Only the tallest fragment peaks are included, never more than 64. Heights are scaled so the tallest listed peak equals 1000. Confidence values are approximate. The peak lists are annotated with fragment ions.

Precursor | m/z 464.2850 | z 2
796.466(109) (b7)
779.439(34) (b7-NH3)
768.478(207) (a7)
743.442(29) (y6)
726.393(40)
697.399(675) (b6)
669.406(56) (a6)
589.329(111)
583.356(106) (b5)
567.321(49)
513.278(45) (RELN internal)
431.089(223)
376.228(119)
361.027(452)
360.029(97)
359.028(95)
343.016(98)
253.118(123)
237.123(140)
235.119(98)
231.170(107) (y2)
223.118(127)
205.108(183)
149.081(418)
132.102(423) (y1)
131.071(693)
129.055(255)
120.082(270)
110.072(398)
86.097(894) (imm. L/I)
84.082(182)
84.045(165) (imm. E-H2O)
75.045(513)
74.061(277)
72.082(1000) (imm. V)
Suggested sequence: AIRELNVL, 0.95
Mods: none
Formula: C41H74N12O12
Calculated monoisotopic mass: 926.5549 Da
Error: +0.6 ppm
Backbone bonds with an ion: 4 of 7
Protein: Rhoptry-associated protein 2 (PF3D7_0501600, Q8I484)
Protein positions: 391-398
Neutral mass: 926.555 Da
Order not fixed by the main ion series: A1-I2, R3-L5

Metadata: Derived from Plasmodium falciparum 3D7. Experimental condition: strain: 3D7. Protein cleavage by trypsin. The instrument was Q Exactive HF-X, and the fragmentation method was HCD.